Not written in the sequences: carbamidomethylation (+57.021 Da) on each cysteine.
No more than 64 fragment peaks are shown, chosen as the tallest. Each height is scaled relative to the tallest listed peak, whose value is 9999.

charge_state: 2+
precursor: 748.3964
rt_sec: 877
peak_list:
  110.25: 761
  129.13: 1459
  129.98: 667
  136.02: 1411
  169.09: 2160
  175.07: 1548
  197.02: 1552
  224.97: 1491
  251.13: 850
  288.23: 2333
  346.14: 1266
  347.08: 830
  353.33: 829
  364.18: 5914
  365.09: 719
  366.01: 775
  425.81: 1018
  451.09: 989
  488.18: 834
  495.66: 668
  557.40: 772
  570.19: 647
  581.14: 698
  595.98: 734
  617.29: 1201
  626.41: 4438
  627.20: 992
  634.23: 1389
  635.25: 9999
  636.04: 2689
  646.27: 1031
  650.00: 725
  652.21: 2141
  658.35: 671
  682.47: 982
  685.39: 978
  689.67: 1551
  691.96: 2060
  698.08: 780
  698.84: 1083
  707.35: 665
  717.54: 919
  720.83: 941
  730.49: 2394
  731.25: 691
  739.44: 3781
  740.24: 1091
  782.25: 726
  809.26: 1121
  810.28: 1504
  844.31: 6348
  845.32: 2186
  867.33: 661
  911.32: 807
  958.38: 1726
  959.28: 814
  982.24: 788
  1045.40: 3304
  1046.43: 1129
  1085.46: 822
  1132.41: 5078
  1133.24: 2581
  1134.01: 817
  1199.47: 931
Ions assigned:
- y1, 175.07
- y2, 288.23
- b3-H2O, 346.14
- b3, 364.18
- b3 isotope, 365.09
- b8 2+, 425.81
- b4, 451.09
- y4, 488.18
- y12-H2O 2+, 626.41
- b6-H2O, 634.23
- b6-NH3 or y12 2+, 635.25
- y6, 646.27
- b6, 652.21
- y13 2+, 691.96
- parent-H2O 2+, 739.44
- y8, 844.31
- y8 isotope, 845.32
- y9, 958.38
- y9 isotope, 959.28
- y10, 1045.40
- y10 isotope, 1046.43
- y11, 1132.41
- y11 isotope, 1133.24
Ranking:
1) LLHSSNPTSAAELR (confidence 99%)
Share of listed intensity explained: 59%
From protein: Integrator complex subunit 12 (IntS12, Q9VBB3)
Protein positions: 25-38
Organism: Drosophila melanogaster
Residues whose order the peaks leave open: L2-H3, P7-T8, S9-A10, A11-E12

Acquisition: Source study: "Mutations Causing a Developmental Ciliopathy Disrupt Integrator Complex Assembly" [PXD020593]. Species listed for the study: Drosophila melanogaster and Homo sapiens. Conditions of this sample: strain: S2. Digest: trypsin. Which instrument? Orbitrap Fusion. Fragment masses are of low resolution, good to about 0.5 m/z.